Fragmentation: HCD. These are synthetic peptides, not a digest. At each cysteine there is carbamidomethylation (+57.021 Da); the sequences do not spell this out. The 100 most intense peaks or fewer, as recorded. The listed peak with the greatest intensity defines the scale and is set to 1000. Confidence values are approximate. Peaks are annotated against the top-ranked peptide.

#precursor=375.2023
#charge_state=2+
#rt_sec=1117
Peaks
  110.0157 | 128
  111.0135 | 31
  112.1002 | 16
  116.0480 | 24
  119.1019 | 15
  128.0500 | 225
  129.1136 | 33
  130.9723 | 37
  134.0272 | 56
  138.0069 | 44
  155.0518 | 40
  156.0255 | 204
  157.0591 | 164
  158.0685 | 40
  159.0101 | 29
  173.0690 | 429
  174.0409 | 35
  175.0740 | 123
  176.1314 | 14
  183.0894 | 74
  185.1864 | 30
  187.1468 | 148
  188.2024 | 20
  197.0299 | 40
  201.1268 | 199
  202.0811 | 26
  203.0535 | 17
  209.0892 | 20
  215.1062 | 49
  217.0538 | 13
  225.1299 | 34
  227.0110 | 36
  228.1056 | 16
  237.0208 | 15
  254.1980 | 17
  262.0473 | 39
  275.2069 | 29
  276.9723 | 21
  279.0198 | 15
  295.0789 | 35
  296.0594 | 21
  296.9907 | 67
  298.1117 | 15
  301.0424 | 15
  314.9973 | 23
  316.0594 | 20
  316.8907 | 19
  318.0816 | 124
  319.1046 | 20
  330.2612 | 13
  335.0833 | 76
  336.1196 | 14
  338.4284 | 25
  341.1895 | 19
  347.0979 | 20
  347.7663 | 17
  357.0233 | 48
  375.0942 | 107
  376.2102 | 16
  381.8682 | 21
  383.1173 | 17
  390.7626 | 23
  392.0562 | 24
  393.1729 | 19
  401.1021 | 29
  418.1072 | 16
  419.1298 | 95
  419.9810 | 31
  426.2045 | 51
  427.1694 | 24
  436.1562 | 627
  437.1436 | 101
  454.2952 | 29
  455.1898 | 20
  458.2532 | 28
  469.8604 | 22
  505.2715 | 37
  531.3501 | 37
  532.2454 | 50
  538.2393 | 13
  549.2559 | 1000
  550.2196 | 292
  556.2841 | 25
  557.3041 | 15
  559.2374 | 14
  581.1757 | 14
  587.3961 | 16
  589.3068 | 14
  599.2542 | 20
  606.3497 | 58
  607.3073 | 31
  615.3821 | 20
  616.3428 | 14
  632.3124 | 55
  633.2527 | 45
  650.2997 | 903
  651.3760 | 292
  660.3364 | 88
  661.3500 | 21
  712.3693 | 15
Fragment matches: -
Possible peptides: unknown